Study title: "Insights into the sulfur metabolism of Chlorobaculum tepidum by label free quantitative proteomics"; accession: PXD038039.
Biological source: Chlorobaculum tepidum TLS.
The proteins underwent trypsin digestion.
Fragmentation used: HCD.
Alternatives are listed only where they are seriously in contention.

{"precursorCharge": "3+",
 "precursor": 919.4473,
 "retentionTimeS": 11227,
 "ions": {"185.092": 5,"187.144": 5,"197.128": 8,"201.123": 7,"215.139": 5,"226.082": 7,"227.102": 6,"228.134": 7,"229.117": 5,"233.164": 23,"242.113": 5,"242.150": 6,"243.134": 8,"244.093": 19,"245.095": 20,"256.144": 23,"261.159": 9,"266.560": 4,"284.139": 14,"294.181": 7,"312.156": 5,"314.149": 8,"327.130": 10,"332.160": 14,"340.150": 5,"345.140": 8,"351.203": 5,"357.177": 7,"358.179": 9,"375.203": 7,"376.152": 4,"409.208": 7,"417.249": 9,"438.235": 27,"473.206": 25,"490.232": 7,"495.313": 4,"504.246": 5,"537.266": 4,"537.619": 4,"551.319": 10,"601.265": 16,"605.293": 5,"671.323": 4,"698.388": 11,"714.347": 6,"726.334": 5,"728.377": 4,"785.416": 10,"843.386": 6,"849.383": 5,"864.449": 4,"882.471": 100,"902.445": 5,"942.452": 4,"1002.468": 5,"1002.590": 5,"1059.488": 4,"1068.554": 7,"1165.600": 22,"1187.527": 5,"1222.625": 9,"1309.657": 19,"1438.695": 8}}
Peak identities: 882.471 y(8)+, 438.235 y(4)+, 473.206 internal PM(+15.99)LD, 233.164 a(2)+, 256.144 internal PW-CO, 1165.600 y(10)+, 245.095 internal PM(+15.99), 244.093 internal NE, 1309.657 y(12)+, 601.265 internal PM(+15.99)LDQ, 332.160 internal PSF, 284.139 internal PW, 698.388 y(6)+, 551.319 y(5)+, 327.130 internal NET-H2O, 785.416 y(7)+, 358.179 b(3)-NH3+, 1222.625 y(11)+, 261.159 b(2)+, 314.149 internal PSF-H2O, 1438.695 y(13)+, 345.140 internal NET, 243.134 internal LE, 375.203 b(3)+, 357.177 internal LNE, 201.123 internal IS, 226.082 internal NE-H2O, 294.181 y(2)+, 228.134 internal LN, 1068.554 y(9)+, 714.347 internal PM(+15.99)LDQL, 242.150 internal QL, 185.092 internal PS, 351.203 y(3)+, 229.117 internal LD, 215.139 internal LE-CO, 504.246 b(4)+, 605.293 b(5)+, 242.113 internal SGP, 849.383 b(7)+, 728.377 internal PWPSFI, 1059.488 b(9)-H2O+, 376.152 internal M(+15.99)LD
First choice: FLNETPM(+15.99)LDQLESGPWPSFISGFK [0.99]
Mods: oxidation on M7 | Calculated monoisotopic mass: 2755.3204 Da | Precursor error: -0.1 ppm | Intensity explained: 82% | Backbone bonds with an ion: 17 of 23 | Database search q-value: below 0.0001 | From protein: Sulfite reductase, dissimilatory-type, alpha subunit (dsrA-1, Q8K5E9) | Organism: Chlorobaculum tepidum